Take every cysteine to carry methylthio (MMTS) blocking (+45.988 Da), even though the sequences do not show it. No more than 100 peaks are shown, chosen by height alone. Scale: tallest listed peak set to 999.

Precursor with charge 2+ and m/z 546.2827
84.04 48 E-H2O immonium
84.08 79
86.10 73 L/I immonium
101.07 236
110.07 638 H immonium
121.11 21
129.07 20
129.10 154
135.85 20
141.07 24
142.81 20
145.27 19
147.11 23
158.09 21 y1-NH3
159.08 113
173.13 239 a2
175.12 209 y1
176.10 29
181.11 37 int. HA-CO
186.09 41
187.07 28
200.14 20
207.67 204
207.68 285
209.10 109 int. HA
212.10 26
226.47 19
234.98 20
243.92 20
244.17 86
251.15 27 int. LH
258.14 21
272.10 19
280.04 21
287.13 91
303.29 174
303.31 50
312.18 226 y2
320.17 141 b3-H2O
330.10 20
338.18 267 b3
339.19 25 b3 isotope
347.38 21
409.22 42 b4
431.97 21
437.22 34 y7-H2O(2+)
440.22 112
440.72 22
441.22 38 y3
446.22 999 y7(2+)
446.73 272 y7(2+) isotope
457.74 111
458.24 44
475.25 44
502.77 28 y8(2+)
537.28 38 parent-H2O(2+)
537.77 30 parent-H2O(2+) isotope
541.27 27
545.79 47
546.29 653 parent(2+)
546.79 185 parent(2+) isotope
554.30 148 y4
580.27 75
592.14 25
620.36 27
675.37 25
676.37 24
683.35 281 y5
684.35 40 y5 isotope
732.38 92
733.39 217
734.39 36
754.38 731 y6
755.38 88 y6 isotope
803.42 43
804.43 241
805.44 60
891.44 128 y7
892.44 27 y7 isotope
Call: SLHAELEHR, 99%
Mods: none; Formula: C46H74N16O15; Theoretical neutral mass: 1090.5520 Da; Precursor mass error: -1.0 ppm; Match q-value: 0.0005; Protein's organism: Mus musculus; Specificity: one end was not made by the enzyme; Residues whose order the peaks leave open: none

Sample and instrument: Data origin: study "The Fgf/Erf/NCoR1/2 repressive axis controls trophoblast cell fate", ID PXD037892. Species: Mus musculus. Sample details: strain: TSGFP trophoblast stem cell line; material: trophoblast stem cells; genotype: Tbl1x-3xFlag overexpression; treatment: PD0325901; dose: 3 µM; extract: anti-FLAG co-immunoprecipitation of nuclear extract, on-bead digest; method: Q Exactive HF. The protein sample was treated with trypsin for digestion. Tandem mass spectra were obtained by HCD.